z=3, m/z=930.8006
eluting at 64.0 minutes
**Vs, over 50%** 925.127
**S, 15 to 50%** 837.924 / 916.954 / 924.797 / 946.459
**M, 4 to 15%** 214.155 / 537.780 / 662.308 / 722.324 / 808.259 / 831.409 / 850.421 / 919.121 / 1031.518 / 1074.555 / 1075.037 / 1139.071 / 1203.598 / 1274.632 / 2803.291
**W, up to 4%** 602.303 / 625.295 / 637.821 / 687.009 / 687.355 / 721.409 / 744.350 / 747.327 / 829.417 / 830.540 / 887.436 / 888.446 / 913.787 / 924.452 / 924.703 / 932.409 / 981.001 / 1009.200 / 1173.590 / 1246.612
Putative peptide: QLGSQQSTKPSTSSVAEKGNISESSPR
Estimated probability: 0.90
Mods: none; Formula: C113H192N36O46; Monoisotopic mass: 2789.3791 Da; Backbone bonds with an ion: 13 of 26; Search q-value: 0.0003; Protein: Nucleoprotein TPR (Mgtor, A1Z8P9); Taxon: Drosophila melanogaster; Measured neutral mass: 2789.380 Da; Order taken from the database: Q1-L2, S4-Q5, P10-S14, G19-I21, S22-R27
Interpreted peaks: 214.155 a2, 537.780 y10++, 602.303 y11++, 625.295 b6-NH3, 637.821 y12++, 662.308 y6, 687.355 y13++, 831.409 y24+++, 850.421 y25+++, 916.954 y18++, 924.797 p-H2O+++, 925.127 p-NH3+++, 946.459 y9, 981.001 y19++, 1031.518 y20++, 1074.555 y10, 1075.037 y21++, 1139.071 y22++, 1203.598 y11, 1246.612 y24++, 1274.632 y12

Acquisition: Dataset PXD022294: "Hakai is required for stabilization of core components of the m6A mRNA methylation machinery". The sample material stems from Drosophila melanogaster. Experimental condition: strain: S2R+; material: cells; genotype: control knockdown (lacZ dsRNA). Protein cleavage by trypsin. The peptide ions were fragmented by HCD; the mass spectrometer was Q Exactive Plus.